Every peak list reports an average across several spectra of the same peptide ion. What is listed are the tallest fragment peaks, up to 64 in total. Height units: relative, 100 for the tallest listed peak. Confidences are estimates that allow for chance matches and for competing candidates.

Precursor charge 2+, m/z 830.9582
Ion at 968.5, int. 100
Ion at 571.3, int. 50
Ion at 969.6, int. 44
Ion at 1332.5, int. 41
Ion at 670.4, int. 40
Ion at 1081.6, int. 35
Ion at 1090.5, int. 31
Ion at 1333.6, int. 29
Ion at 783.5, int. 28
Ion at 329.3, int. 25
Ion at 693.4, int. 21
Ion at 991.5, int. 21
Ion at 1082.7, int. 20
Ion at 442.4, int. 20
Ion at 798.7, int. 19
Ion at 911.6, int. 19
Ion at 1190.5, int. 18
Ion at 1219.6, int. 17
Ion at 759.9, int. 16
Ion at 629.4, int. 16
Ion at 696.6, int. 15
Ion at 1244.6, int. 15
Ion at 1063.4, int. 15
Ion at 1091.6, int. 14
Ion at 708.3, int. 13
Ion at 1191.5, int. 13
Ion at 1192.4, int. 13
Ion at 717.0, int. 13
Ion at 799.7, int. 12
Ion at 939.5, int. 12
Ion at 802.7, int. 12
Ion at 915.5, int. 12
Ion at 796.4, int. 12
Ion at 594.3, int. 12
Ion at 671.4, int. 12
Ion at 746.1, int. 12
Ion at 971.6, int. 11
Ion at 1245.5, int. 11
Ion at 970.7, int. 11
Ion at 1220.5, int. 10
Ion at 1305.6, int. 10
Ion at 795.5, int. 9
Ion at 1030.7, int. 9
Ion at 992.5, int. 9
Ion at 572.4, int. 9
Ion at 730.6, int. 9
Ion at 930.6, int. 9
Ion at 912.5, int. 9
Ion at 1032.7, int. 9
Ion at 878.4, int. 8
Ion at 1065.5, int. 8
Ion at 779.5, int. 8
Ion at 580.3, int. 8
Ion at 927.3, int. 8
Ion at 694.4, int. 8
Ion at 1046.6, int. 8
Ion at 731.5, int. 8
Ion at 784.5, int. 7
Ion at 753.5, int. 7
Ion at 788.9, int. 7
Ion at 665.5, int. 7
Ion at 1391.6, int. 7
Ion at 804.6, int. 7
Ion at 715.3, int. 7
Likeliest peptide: VAVM[+15.9949]YLGQIVEIGPR
Assignment confidence: 0.99
Not ruled out: none
Modified residues: oxidation on M4
Calculated monoisotopic mass: 1659.9018 Da
Bond coverage: 11 of 14
Species: Escherichia coli
What each peak is: 329.3: y3, 442.4: y4, 571.3: y5, 572.4: y5 iso1, 580.3: b5, 665.5: a6, 670.4: y6, 671.4: y6 iso1, 693.4: b6, 694.4: b6 iso1, 696.6: y12^2+, 746.1: y13^2+, 783.5: y7, 784.5: y7 iso1, 878.4: b8, 911.6: y8, 912.5: y8 iso1, 968.5: y9, 969.6: y9 iso1, 991.5: b9, 992.5: b9 iso1, 1081.6: y10, 1082.7: y10 iso1, 1090.5: b10, 1091.6: b10 iso1, 1219.6: b11, 1220.5: b11 iso1, 1244.6: y11, 1245.5: y11 iso1, 1332.5: b12, 1333.6: b12 iso1, 1391.6: y12

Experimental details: Sample from Escherichia coli. MS2 fragmentation method: CID. MS2 resolution: low (0.5 m/z tolerance).